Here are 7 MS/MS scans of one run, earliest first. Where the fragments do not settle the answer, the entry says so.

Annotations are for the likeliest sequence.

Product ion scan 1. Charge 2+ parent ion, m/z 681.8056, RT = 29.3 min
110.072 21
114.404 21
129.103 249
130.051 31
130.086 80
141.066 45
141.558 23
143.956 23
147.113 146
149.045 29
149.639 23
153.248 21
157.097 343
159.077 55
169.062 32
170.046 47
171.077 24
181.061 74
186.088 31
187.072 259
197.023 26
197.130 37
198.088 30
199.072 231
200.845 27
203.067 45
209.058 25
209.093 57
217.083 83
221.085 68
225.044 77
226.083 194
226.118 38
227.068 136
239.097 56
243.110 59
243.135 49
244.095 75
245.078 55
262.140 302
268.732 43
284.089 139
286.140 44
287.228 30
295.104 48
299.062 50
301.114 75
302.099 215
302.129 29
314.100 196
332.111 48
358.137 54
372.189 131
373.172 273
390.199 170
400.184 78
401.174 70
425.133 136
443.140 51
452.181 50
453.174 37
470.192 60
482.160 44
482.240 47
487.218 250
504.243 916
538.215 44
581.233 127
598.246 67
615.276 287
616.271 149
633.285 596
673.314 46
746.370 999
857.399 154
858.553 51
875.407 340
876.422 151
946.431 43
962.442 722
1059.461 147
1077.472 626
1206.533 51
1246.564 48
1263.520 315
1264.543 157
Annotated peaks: y6 at 746.370; y4 at 504.243; y8 at 962.442; y9 at 1077.472; y5 at 633.285; b2 at 157.097; y7 at 875.407; y2 at 262.140; y5-H2O at 615.276; y3-NH3 at 373.172; int(GQ[Deamidated]) at 187.072; y4-NH3 at 487.218; a2 at 129.103; int(SE-H2O) at 199.072; int(GQ[Deamidated]D) at 302.099; int(Q[Deamidated]DS-H2O) at 314.100; int(EN-H2O) at 226.083; y3 at 390.199; y7-H2O at 857.399; y9-H2O at 1059.461; y1 at 147.113; y3-H2O at 372.189; int(SE) at 217.083; y1-NH3 at 130.086; int(EN) at 244.095; b5-H2O at 470.192; int(NQ) at 243.110; int(Q[Deamidated]D) at 245.078; int(GQ[Deamidated]-CO) at 159.077; int(NQD) at 358.137; int(EL) at 243.135; int(Q[Deamidated]DS) at 332.111; int(DS) at 203.067; b3 at 286.140
Peptide call: VGQ[Deamidated]DSELENQDK
Conf.: 0.99
Modified residues: deamidation on Q3 | Error: +1.5 ppm | Backbone bonds with an ion: 10 of 11 | Precursor neutral mass: 1361.597 Da | Order taken from the database: V1-G2

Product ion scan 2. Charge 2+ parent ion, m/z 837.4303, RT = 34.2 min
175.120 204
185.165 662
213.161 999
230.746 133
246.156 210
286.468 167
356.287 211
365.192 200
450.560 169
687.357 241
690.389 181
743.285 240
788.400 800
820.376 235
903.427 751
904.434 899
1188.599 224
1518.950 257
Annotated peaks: b2 at 213.161; y7 at 788.400; y8 at 903.427; a2 at 185.165; y6 at 687.357; y2 at 246.156; y1 at 175.120
Peptide call: VLVSSGQ[Deamidated]VDTGQQQAR
Conf.: 0.50
Next best: VLVSSGQVDTGQQQAR via the M+1 peak, probability 0.40
A deamidated peptide is hard to tell from a heavier isotope of the unmodified one.
Precursor neutral mass: 1672.846 Da

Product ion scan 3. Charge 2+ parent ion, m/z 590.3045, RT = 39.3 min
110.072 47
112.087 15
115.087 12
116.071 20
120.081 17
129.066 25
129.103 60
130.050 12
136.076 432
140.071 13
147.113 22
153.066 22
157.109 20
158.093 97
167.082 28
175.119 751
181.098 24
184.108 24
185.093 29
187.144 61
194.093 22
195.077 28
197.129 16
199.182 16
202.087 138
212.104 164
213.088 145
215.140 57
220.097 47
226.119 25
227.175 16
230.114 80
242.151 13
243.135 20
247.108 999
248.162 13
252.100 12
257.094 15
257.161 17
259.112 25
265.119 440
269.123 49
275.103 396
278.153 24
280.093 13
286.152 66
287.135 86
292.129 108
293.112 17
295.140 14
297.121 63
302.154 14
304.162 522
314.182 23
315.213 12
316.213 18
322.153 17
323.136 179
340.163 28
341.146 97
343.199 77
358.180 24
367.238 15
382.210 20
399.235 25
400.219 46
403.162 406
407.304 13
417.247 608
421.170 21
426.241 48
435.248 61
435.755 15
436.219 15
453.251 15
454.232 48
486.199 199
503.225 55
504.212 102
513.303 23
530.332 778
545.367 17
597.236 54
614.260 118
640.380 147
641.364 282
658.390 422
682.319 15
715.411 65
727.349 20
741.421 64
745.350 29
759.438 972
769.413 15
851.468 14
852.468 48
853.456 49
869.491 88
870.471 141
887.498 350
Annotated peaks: y6 at 759.438; y4 at 530.332; y1 at 175.119; y3 at 417.247; y2 at 304.162; a2 at 265.119; immonium Y at 136.076; y5 at 658.390; b3-H2O at 403.162; b2-H2O at 275.103; y7 at 887.498; y5-NH3 at 641.364; int(QT-H2O) at 212.104; y7-NH3 at 870.471; int(YQ) at 292.129; b4-H2O at 504.212; y1-NH3 at 158.093; y7-H2O at 869.491; y2-NH3 at 287.135; int(QT) at 230.114; int(TQL) at 343.199; y2-H2O at 286.152; y6-H2O at 741.421; y7-H2O(2+) at 435.248; int(IQ[Deamidated]-CO) at 215.140; y3-NH3 at 400.219; b6-H2O at 745.350; y3-H2O at 399.235; y4-NH3 at 513.303; b3 at 421.170; int(IQ[Deamidated]) at 243.135; y1-H2O at 157.109; b2 at 293.112; int(LI) at 227.175; int(LI-CO) at 199.182; immonium R-NH3 at 112.087; int(QL) at 242.151
Peptide call: EYQTQLIQ[Deamidated]R
Conf.: 0.99
Modified residues: deamidation on Q8 | Error: +1.1 ppm | Backbone bonds with an ion: 7 of 8 | Precursor neutral mass: 1178.594 Da | Order taken from the database: E1-Y2

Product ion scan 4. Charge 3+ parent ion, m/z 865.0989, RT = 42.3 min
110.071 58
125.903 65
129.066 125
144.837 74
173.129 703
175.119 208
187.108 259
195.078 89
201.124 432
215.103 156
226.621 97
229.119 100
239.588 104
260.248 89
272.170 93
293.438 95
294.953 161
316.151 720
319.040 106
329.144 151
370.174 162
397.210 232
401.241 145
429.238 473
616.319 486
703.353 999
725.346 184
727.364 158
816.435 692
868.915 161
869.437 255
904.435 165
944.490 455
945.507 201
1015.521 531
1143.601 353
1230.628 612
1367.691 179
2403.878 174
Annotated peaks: y6 at 703.353; int(SLD) at 316.151; a2 at 173.129; y7 at 816.435; y11 at 1230.628; y9 at 1015.521; y5 at 616.319; b4 at 429.238; y8 at 944.490; b2 at 201.124; y10 at 1143.601; int(DV-CO) at 187.108; y1 at 175.119; b14(2+) at 725.346; y12 at 1367.691; y17(2+) at 904.435; int(PSGQ) at 370.174; y16(2+) at 868.915; int(DV) at 215.103; int(EQA) at 329.144; a4 at 401.241; int(LD) at 229.119; immonium H at 110.071
Peptide call: LSLDVEQAPSGQHSQAQLSGQQQR via the M+1 peak
Conf.: 0.90
Modified residues: none | Backbone bonds with an ion: 13 of 23 | Precursor neutral mass: 2592.275 Da (M+1 peak) | Order taken from the database: L1-S2, L3-D4, V5-Q7, P9-Q12, G20-Q23

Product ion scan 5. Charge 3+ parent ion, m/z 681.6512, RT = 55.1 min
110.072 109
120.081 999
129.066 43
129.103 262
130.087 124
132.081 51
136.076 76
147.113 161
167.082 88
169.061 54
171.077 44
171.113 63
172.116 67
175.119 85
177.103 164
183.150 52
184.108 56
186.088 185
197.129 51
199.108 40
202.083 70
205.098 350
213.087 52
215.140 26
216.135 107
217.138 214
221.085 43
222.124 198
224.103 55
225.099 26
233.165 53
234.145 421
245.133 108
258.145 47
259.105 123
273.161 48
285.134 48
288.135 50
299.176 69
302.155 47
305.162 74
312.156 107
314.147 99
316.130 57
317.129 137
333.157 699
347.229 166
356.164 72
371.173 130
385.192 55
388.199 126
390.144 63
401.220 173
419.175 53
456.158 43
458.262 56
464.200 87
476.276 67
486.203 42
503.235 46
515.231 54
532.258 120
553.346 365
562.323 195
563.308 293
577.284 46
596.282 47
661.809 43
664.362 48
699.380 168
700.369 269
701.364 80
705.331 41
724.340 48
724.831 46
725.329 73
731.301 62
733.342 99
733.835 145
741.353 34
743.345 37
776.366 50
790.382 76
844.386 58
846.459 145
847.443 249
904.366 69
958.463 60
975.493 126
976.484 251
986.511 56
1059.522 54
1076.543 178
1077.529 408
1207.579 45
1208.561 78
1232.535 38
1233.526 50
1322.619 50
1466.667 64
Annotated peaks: immonium F at 120.081; b3 at 333.157; y2 at 234.145; y9 at 1077.529; b2 at 205.098; y5 at 563.308; y6 at 700.369; y1-H2O at 129.103; y8 at 976.484; y7 at 847.443; int(ML-CO) at 217.138; int(GQ) at 186.088; y3 at 347.229; a2 at 177.103; y1 at 147.113; y13(2+) at 733.835; int(GQM) at 317.129; y1-NH3 at 130.087; int(GSN) at 259.105; immonium H at 110.072; int(ML) at 245.133; y2-H2O at 216.135; b4 at 464.200; y10 at 1208.561; y14(2+) at 790.382; a3 at 305.162; y13-NH3(2+) at 725.329; int(SN) at 202.083; y4 at 476.276; y13 at 1466.667; int(GSNM) at 390.144; int(LG) at 171.113; y8-H2O at 958.463; b3-NH3 at 316.130; y4-H2O at 458.262; y9-H2O at 1059.522; int(TEFH) at 515.231; y11 at 1322.619; int(FH) at 285.134; y10-NH3(2+) at 596.282; int(MLG) at 302.155; int(LGS) at 258.145; y13-H2O(2+) at 724.831; b5 at 577.284; y11(2+) at 661.809; y12(2+) at 705.331; int(HS) at 225.099
Peptide call: FGQMLGSNMTEFHSQ[Deamidated]ISK
Conf.: 0.98
Modified residues: deamidation on Q15 | Error: +3.9 ppm | Backbone bonds with an ion: 16 of 17 | Precursor neutral mass: 2041.932 Da | Order taken from the database: F1-G2

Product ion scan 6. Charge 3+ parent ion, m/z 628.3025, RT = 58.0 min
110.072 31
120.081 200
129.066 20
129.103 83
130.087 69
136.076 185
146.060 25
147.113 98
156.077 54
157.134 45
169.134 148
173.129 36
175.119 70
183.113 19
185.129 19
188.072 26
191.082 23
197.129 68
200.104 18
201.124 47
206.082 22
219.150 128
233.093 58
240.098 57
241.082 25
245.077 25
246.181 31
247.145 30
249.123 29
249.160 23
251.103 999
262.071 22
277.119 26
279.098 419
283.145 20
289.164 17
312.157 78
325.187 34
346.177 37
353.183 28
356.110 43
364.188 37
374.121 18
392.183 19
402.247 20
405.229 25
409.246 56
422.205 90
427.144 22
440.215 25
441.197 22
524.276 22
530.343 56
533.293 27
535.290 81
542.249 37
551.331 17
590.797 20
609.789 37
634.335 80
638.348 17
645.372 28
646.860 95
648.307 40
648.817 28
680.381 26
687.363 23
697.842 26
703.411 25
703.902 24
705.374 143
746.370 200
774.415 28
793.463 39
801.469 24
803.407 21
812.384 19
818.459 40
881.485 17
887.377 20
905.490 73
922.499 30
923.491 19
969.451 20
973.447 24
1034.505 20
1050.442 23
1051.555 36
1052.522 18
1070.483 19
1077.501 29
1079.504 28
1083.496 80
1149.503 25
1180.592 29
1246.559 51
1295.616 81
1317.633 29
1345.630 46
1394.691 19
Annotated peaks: a2 at 251.103; b2 at 279.098; y12(2+) at 746.370; immonium Y at 136.076; int(PV-CO) at 169.134; y1 at 147.113; y1-H2O at 129.103; y10 at 1295.616; int(PVD) at 312.157; y7-NH3 at 905.490; y1-NH3 at 130.087; int(PV) at 197.129; y3 at 409.246; int(DQ[Deamidated]E-H2O) at 356.110; y10(2+) at 648.307; y6 at 793.463; a3 at 364.188; y8 at 1051.555; y2 at 246.181; y7 at 922.499; y9 at 1180.592; y11(2+) at 697.842; y5 at 680.381; int(DQ[Deamidated]) at 245.077; int(PVDQ[Deamidated]) at 441.197; y4 at 524.276; y8-NH3 at 1034.505; y9(2+) at 590.797; b3 at 392.183; y11 at 1394.691; int(DQ[Deamidated]E) at 374.121
Peptide call: DYIPVDQ[Deamidated]EELRDYVK
Conf.: 0.90
Modified residues: deamidation on Q7 | Error: -7.4 ppm | Backbone bonds with an ion: 13 of 14 | Precursor neutral mass: 1881.886 Da | Order taken from the database: D1-Y2

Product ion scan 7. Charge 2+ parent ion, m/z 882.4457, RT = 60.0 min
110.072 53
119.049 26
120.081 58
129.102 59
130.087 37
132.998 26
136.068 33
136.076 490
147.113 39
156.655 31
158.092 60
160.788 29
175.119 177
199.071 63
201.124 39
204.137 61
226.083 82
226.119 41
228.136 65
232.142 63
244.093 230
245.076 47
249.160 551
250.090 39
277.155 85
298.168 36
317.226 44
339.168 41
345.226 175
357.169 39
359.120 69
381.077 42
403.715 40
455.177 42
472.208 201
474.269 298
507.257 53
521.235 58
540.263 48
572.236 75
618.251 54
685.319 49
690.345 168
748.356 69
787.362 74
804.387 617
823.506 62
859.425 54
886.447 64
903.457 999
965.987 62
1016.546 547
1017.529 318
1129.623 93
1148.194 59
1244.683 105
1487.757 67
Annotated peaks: y8 at 903.457; y7 at 804.387; a2 at 249.160; y9 at 1016.546; immonium Y at 136.076; y4 at 474.269; int(EN) at 244.093; int(IN[Deamidated]EN) at 472.208; y1 at 175.119; y3 at 345.226; y6 at 690.345; y10 at 1129.623; b2 at 277.155; int(EN-H2O) at 226.083; y7-NH3 at 787.362; b6 at 748.356; int(N[Deamidated]EN) at 359.120; int(NL) at 228.136; y2 at 232.142; y1-NH3 at 158.092; int(N[Deamidated]E) at 245.076
Peptide call: YIN[Deamidated]ENLIVNTDELGR
Conf.: 0.95
Modified residues: deamidation on N3 | Error: +1.8 ppm | Backbone bonds with an ion: 10 of 14 | Precursor neutral mass: 1762.877 Da | Order taken from the database: Y1-I2, N3-N5, T10-D11

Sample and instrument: The sample under study is from Homo sapiens. Digested with trypsin. The experiment used HCD for fragmentation.